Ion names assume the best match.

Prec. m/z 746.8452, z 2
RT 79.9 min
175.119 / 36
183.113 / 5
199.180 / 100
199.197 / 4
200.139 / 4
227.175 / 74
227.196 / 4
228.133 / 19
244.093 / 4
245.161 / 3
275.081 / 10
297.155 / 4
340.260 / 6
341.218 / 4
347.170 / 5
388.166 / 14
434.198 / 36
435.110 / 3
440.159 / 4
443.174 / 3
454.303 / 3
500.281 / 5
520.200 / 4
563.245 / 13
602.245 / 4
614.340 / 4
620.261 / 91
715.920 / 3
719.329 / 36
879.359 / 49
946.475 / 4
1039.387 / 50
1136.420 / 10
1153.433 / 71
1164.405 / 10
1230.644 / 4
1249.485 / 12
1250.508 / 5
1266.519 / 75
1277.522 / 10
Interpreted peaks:
- y_1+ +R, 175.119
- y_3+ +GD, 347.170
- y_4+ +S, 434.198
- y_5+ +E, 563.245
- y_6+ +G, 620.261
- y_7+ +V, 719.329
- y_8+ +C(cam), 879.359
- y_9+ +C(cam), 1039.387
- y_9++, 520.200
- y_10+ +N, 1153.433
- y_11+ +I, 1266.519
- b_2+ +LI, 227.175
- b_3+ +I, 340.260
- b_4+ +N, 454.303
- y_6-H2O+, 602.245
- y_11-NH3+, 1249.485
- a_2+, 199.180
- internal-IN-CO, 200.139
- internal-IN, 228.133
- internal-NC(cam), 275.081
- internal-IIN, 341.218
- internal-INC(cam), 388.166
- internal-NC(cam)C(cam), 435.110
Ranking:
#1 LIINC(cam)C(cam)VGESGDR [near certain, 99%]
Mass error: -3.4 ppm
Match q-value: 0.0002
Neutral mass: 1491.676 Da
Residues whose order the peaks leave open: G11-D12

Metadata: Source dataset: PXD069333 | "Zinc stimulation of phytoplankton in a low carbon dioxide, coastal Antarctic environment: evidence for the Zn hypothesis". Sample details: organism: marine phytoplankton community (marine metagenome); material: seawater particulate biomass on GFF filter; setting: coastal Antarctic surface ocean, shipboard incubation. Digestion protease: trypsin. Source instrument: Orbitrap Fusion.